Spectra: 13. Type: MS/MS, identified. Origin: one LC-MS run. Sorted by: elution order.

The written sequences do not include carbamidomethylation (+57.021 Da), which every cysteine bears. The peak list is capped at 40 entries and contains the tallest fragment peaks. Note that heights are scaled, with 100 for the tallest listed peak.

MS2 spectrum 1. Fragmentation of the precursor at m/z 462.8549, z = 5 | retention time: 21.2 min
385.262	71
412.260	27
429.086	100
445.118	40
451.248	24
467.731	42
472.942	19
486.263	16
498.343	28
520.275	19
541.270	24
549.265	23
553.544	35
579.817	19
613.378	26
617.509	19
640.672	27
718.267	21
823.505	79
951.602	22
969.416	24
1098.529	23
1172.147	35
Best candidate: VYKGPDHPHEAQKPLDLPIR
Match probability: 0.90
Molecular formula: C105H164N30O29; Bond coverage: 7 of 19; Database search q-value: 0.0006
Annotation: 385.262: y3 | 498.343: y4 | 613.378: y5 | 823.505: y7 | 412.260: y7 2+ | 951.602: y8 | 472.942: y12 3+ | 640.672: y17 3+

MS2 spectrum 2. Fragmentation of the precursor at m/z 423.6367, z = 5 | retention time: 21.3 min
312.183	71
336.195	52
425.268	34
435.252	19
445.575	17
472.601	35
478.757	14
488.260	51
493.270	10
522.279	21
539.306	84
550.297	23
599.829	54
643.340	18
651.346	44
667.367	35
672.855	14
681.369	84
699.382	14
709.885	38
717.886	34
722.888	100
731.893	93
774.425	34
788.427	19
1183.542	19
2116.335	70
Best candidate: GRKEEVITREYTINLHR
Match probability: 0.90
Molecular formula: C91H152N30O28; Bond coverage: 7 of 16; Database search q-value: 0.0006
Annotation: 312.183: y2 | 425.268: y3 | 539.306: y4 | 472.601: y11 3+ | 699.382: b6 | 599.829: b10 2+ | 681.369: b11 2+ | 731.893: b12 2+ | 488.260: b12 3+ | 788.427: b13 2+ | 522.279: y4-NH3 | 643.340: y10-NH3 2+ | 672.855: b11-NH3 2+ | 722.888: b12-H2O 2+

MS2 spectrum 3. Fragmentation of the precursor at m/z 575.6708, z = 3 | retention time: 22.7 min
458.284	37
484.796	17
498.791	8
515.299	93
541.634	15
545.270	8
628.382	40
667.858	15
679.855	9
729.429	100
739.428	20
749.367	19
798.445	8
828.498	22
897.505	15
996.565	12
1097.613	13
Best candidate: TKEPKVDVVTLGPSVR
Match probability: 0.90
Molecular formula: C76H133N21O24; Bond coverage: 5 of 15; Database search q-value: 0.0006
Annotation: 515.299: y5 | 628.382: y6 | 729.429: y7 | 828.498: y8 | 798.445: b7 | 897.505: b8 | 996.565: b9 | 498.791: b9 2+ | 1097.613: b10 | 739.428: y14-H2O 2+

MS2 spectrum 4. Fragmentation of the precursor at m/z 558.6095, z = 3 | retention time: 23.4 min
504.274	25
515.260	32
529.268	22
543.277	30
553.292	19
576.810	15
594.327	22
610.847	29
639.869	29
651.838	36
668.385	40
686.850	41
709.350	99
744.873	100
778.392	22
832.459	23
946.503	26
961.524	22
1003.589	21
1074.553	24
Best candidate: GQADDIQNEAKELSR
Match probability: 0.99
Molecular formula: C67H112N22O28; Bond coverage: 8 of 14; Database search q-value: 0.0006
Annotation: 504.274: y4 | 832.459: y7 | 946.503: y8 | 1074.553: y9 | 594.327: y10 2+ | 651.838: y11 2+ | 709.350: y12 2+ | 744.873: y13 2+ | 529.268: y9-NH3 2+

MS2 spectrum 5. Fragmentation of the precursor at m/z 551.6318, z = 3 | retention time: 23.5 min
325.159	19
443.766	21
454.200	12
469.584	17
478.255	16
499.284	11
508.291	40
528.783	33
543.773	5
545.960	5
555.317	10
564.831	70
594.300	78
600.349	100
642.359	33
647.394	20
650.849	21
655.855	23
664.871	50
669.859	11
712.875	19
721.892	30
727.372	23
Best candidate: (-17.03)-QVNEAIEARQKIDR
Match probability: 0.90
Molecular formula: C69H117N23O24; Bond coverage: 6 of 13; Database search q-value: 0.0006
Annotation: 443.766: y7 2+ | 508.291: y8 2+ | 564.831: y9 2+ | 600.349: y10 2+ | 664.871: y11 2+ | 721.892: y12 2+ | 454.200: b4 | 642.359: y5-NH3 | 499.284: y8-H2O 2+ | 545.960: precursor-NH3 3+

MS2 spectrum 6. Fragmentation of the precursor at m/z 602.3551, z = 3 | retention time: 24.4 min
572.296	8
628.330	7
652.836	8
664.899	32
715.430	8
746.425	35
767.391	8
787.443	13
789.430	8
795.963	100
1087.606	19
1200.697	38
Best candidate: TIVYKIEDKQVIVEK
Match probability: 0.90
Molecular formula: C83H141N19O25; Bond coverage: 6 of 14; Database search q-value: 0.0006
Annotation: 715.430: y6 | 1087.606: y9 | 1200.697: y10 | 664.899: y11 2+ | 746.425: y12 2+ | 795.963: y13 2+ | 787.443: y13-NH3 2+

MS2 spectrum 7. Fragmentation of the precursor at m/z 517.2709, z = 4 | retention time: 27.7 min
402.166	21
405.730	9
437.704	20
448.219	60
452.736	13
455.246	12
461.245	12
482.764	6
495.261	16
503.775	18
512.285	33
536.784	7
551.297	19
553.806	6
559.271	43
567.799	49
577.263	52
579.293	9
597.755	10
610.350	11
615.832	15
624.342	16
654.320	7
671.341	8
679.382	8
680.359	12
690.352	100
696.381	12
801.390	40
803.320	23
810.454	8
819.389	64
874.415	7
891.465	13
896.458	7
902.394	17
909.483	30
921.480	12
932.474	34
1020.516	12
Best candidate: NVSHLKTEPQLELEWDK
Match probability: 0.99
Molecular formula: C92H144N24O30; Bond coverage: 9 of 16; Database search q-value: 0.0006
Annotation: 448.219: y3 | 577.263: y4 | 690.352: y5 | 819.389: y6 | 932.474: y7 | 579.293: y9 2+ | 551.297: b5 | 679.382: b6 | 909.483: b8 | 455.246: b8 2+ | 503.775: b9 2+ | 567.799: b10 2+ | 624.342: b11 2+ | 801.390: y6-H2O | 891.465: b8-H2O | 495.261: b9-NH3 2+ | 615.832: b11-NH3 2+ | 680.359: b12-NH3 2+

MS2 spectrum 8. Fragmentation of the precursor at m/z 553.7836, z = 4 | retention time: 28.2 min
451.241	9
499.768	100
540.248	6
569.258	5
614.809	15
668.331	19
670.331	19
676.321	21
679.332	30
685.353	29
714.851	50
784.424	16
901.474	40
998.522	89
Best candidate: VKVDENVAETEPPKWWER
Match probability: 0.90
Molecular formula: C100H150N26O31; Bond coverage: 7 of 17; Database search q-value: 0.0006
Annotation: 676.321: y4 | 901.474: y6 | 451.241: y6 2+ | 998.522: y7 | 499.768: y7 2+ | 614.809: y9 2+ | 679.332: y10 2+ | 714.851: y11 2+ | 685.353: b6 | 784.424: b7 | 670.331: y10-H2O 2+ | 668.331: b6-NH3

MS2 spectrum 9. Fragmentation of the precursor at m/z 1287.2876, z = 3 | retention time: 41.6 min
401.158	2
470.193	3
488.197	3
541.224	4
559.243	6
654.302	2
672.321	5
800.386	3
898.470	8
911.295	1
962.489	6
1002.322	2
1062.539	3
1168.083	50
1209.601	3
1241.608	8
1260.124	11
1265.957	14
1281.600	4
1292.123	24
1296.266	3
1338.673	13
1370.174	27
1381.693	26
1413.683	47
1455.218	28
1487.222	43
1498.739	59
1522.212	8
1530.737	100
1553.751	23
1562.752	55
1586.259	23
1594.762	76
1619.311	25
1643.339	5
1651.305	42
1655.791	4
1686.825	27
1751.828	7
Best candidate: SAAEEALQSFSGVTM(+15.99)PNAEQPFRLNWASFSTGEKR
Match probability: 0.90
Molecular formula: C168H255N47O56S; Bond coverage: 13 of 34; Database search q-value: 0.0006
Annotation: 898.470: y15 2+ | 962.489: y16 2+ | 1062.539: y18 2+ | 1168.083: y20 2+ | 1241.608: y21 2+ | 1292.123: y22 2+ | 1370.174: y24 2+ | 1413.683: y25 2+ | 1487.222: y26 2+ | 1530.737: y27 2+ | 1594.762: y28 2+ | 1651.305: y29 2+ | 1686.825: y30 2+ | 488.197: b5 | 559.243: b6 | 672.321: b7 | 800.386: b8 | 1209.601: y21-CH4SO 2+ | 1260.124: y22-CH4SO 2+ | 1381.693: y25-CH4SO 2+ | 1455.218: y26-CH4SO 2+ | 1498.739: y27-CH4SO 2+ | 1522.212: y27-NH3 2+ | 1586.259: y28-NH3 2+ | 1619.311: y29-CH4SO 2+ | 470.193: b5-H2O | 541.224: b6-H2O | 654.302: b7-H2O | 1265.957: precursor-CH4SO 3+ | 1281.600: precursor-NH3 3+

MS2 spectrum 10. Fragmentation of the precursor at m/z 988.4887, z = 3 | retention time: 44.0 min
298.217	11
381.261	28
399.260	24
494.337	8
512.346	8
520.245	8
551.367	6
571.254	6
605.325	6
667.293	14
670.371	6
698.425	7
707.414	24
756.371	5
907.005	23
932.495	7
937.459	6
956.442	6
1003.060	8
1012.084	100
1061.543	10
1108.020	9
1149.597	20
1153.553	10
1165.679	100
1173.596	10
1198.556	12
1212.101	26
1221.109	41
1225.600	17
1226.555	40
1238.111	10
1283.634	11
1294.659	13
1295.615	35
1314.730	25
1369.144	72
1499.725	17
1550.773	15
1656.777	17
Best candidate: ILATLGFTDEKSKELESFASESGFLDE
Match probability: 0.90
Molecular formula: C132H203N29O48; Bond coverage: 9 of 26; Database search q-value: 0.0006
Annotation: 667.293: y6 | 1226.555: y22 2+ | 1369.144: y25 2+ | 298.217: b3 | 399.260: b4 | 512.346: b5 | 932.495: b9 | 1061.543: b10 | 1221.109: b23 2+ | 1294.659: b24 2+ | 494.337: b5-H2O | 698.425: b7-H2O | 1212.101: b23-H2O 2+

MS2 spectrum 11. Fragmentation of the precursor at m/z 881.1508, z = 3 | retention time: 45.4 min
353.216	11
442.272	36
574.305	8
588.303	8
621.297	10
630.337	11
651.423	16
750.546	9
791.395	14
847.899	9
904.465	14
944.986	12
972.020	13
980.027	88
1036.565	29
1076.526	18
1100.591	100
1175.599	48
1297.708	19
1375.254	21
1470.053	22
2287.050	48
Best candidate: EAKEYGLIDGVIM(+15.99)NPLKALQPLAAA
Match probability: 0.90
Molecular formula: C119H197N29O36S; Bond coverage: 8 of 24; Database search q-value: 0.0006
Annotation: 442.272: y5 | 621.297: b5 | 791.395: b7 | 904.465: b8 | 1076.526: b10 | 1175.599: b11 | 588.303: b11 2+ | 980.027: b18 2+ | 1036.565: b19 2+ | 1100.591: b20 2+ | 651.423: internal PLKALQ

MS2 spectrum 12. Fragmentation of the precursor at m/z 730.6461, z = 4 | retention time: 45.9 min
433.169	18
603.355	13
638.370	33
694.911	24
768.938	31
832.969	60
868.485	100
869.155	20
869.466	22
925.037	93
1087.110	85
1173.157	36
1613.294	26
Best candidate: ISNPYGDPNILAEFIAGQLKNRVSFR
Match probability: 0.90
Molecular formula: C132H207N37O38; Bond coverage: 7 of 25; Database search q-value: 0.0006
Annotation: 638.370: y11 2+ | 694.911: y12 2+ | 832.969: y14 2+ | 868.485: y15 2+ | 925.037: y16 2+ | 1087.110: y19 2+ | 1173.157: y21 2+

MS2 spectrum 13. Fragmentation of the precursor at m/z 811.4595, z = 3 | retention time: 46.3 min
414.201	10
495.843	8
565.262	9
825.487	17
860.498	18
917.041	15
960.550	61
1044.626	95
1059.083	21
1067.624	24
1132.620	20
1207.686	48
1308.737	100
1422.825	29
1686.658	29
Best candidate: EAVNVSLANLLTYPFVREGLVK
Match probability: 0.90
Molecular formula: C112H182N28O32; Bond coverage: 7 of 21; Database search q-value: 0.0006
Annotation: 1044.626: y9 | 1207.686: y10 | 1308.737: y11 | 860.498: y15 2+ | 917.041: y16 2+ | 960.550: y17 2+ | 414.201: b4

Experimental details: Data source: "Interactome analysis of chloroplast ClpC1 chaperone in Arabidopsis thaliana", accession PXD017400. Organism of origin: Arabidopsis thaliana. In vivo substrate trapping of the chloroplast chaperone CLPC1 in Arabidopsis thaliana. Rosette leaf extracts from plants expressing STREPII-tagged CLPC1 wild type or a Walker B trap mutant were affinity purified and analysed by gel-slice LC-MS/MS to find enriched interactors. Experimental condition: material: rosette leaf, StrepTactin affinity eluate. Protease used: trypsin. Recorded on Q Exactive.